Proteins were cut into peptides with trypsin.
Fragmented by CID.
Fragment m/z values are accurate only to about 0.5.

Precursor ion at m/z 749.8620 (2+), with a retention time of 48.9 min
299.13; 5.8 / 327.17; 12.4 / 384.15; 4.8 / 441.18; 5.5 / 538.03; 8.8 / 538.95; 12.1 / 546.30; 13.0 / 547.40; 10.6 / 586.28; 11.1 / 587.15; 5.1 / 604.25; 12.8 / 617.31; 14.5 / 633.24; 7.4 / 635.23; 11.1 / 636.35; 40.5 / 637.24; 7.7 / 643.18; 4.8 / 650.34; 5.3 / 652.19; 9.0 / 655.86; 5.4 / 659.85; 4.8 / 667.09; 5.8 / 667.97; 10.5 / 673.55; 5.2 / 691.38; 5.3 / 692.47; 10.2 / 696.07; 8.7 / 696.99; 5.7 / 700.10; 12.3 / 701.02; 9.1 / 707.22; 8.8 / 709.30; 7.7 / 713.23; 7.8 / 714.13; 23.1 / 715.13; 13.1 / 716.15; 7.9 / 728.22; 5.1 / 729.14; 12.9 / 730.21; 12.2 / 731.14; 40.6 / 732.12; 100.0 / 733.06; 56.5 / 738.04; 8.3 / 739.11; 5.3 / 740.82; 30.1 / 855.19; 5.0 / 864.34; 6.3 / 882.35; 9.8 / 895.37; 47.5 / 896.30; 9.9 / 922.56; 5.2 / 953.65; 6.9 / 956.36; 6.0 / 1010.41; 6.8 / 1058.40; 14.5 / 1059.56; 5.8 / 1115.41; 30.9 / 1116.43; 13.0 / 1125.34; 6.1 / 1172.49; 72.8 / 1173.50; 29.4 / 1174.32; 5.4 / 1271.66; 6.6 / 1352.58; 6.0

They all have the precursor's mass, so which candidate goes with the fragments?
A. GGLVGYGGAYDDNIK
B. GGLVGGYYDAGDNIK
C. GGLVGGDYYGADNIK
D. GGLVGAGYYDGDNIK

Best fit: B

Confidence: 0.99
Explained peaks: a4 = 299.13, b4 = 327.17, b5 = 384.15, b6 = 441.18, y5 = 546.30, b7-18 = 586.28, b7-18 M+1 = 587.15, b7 = 604.25, y6 = 617.31, y12^2 = 636.35, y7 = 732.12, y7 M+1 = 733.06, precursor-18^2 = 740.82, b9-18 = 864.34, b9 = 882.35, y8 = 895.37, y8 M+1 = 896.30, b11 = 1010.41, y9 = 1058.40, y9 M+1 = 1059.56, y10 = 1115.41, y10 M+1 = 1116.43, b12 = 1125.34, y11 = 1172.49, y11 M+1 = 1173.50, y12 = 1271.66, b14 = 1352.58